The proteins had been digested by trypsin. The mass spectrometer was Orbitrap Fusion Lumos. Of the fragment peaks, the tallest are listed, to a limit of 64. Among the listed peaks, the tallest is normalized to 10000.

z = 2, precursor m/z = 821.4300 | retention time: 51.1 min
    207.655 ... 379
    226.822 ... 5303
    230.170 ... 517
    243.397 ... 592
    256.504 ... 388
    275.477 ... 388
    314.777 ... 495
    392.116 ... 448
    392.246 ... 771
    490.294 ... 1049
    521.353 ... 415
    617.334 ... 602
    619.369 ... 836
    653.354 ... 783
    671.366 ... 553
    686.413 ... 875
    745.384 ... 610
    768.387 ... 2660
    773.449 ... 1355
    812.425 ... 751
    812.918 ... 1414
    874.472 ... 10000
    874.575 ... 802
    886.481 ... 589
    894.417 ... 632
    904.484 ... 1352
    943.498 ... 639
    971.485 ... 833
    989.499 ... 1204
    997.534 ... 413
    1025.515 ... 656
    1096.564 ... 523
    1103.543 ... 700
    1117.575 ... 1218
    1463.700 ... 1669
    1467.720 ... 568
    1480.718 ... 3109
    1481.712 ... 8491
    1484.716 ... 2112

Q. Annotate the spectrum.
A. 617.334 y6 | 874.472 y9 +GSI | 989.499 y10 +N[Deamidated] | 1103.543 y11 +N | 392.246 b1 +[TMTpro]-S | 653.354 b3 +FN | 768.387 b4 +N[Deamidated] | 1025.515 b7 +GSI | 1096.564 b8 +A | 1467.720 b12 | 971.485 y10-H2O | 894.417 b6-H2O | 812.425 precursor-H2O++ | 812.918 precursor-NH3++

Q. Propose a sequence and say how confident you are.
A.
  [TMTpro]-SFNN[Deamidated]GSIAGTVNR [confident, 99%]

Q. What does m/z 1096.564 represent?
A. m/z 1096.564 corresponds to b8, i.e. the first 8 residues (SFNNGSIA), charge 1+.

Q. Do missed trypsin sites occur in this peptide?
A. The peptide contains none.

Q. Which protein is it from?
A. Putative nucleoside-diphosphate-sugar epimerase (Bd3174, Q6MII3), residues 257 to 269.

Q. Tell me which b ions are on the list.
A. b1, b3, b4, b7, b8 and b12.